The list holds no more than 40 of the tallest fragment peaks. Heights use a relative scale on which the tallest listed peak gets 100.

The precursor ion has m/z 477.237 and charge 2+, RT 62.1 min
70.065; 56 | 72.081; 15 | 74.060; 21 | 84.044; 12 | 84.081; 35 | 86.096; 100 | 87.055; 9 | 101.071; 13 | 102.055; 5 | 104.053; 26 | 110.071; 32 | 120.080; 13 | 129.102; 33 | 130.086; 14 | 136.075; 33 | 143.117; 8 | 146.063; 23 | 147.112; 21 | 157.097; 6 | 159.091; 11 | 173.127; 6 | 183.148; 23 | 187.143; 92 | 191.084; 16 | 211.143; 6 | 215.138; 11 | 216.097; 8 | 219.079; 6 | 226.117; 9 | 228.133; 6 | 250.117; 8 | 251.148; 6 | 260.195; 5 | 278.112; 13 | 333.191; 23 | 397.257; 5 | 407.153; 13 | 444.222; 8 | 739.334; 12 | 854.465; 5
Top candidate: TLNYEWK, probability 95%
Backbone bonds with an ion: 3 of 6
Observed mass: 952.459 Da
What each peak is: a1 at 74.060 | immonium E-H2O at 84.044 | immonium K-NH3 at 84.081 | immonium L/I at 86.096 | immonium N at 87.055 | immonium E at 102.055 | y1-H2O at 129.102 | y1-NH3 at 130.086 | immonium Y at 136.075 | y1 at 147.112 | immonium W at 159.091 | a2 at 187.143 | b2 at 215.138 | internal LN at 228.133 | internal NY-CO at 250.117 | internal NY at 278.112 | y2 at 333.191 | internal NYE at 407.153 | y3-H2O at 444.222 | y5 at 739.334

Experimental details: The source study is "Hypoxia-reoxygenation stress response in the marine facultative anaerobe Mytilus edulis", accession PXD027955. Sample species: Mytilus edulis. Sample conditions: material: digestive gland mitochondria; extract: phosphoprotein enrichment; treatment: hypoxia-reoxygenation (10 min anoxia, 15 min reoxygenation). Digestion was done with trypsin. The peptides were measured on Q Exactive.